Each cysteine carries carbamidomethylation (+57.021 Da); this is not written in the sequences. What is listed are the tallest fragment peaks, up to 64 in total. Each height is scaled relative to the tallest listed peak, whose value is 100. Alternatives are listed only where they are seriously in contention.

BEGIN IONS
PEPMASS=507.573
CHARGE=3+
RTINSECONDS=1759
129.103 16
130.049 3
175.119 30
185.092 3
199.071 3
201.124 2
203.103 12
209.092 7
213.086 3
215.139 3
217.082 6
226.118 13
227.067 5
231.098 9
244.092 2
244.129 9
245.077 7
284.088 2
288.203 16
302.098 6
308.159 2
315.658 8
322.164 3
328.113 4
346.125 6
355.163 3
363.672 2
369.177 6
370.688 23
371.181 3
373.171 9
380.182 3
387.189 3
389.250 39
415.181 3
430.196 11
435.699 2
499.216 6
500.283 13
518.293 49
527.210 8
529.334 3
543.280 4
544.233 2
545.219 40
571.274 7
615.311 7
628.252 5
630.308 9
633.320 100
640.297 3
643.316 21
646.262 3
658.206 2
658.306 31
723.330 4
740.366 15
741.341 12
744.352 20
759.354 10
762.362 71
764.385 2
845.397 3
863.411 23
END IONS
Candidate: DKQ[+0.9840]GDITEDETIR
Assignment confidence: confident, 99%
Alternatives: none found
Modifications: deamidation on Q3 | Formula: C61H101N17O28 | Theoretical neutral mass: 1519.7002 Da | Backbone bonds with an ion: 11 of 12 | Organism: Homo sapiens | Observed mass: 1519.697 Da | Order not fixed by the main ion series: D1-K2
Ion assignments: 175.12 = y1, 288.20 = y2, 389.25 = y3, 518.29 = y4, 633.32 = y5, 762.36 = y6, 863.41 = y7, 244.13 = b2, 373.17 = b3, 430.20 = b4, 545.22 = b5, 658.31 = b6, 759.35 = b7, 380.18 = b7++, 500.28 = y4-H2O, 615.31 = y5-H2O, 308.16 = y5-H2O++, 744.35 = y6-H2O, 845.40 = y7-H2O, 226.12 = b2-H2O, 355.16 = b3-H2O, 527.21 = b5-H2O, 640.30 = b6-H2O, 741.34 = b7-H2O, 435.70 = b8-H2O++, 630.31 = a6, 203.10 = internal TE-CO, 213.09 = internal TE-H2O, 215.14 = internal IT, 217.08 = internal ED-CO, 227.07 = internal ED-H2O, 231.10 = internal TE, 245.08 = internal ED, 302.10 = internal Q[+0.9840]GD, 328.11 = internal TED-H2O, 346.13 = internal TED, 387.19 = internal GDIT, 415.18 = internal Q[+0.9840]GDI

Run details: Sample organism: Homo sapiens. Protein digestion was performed with trypsin. Fragmentation was carried out by HCD.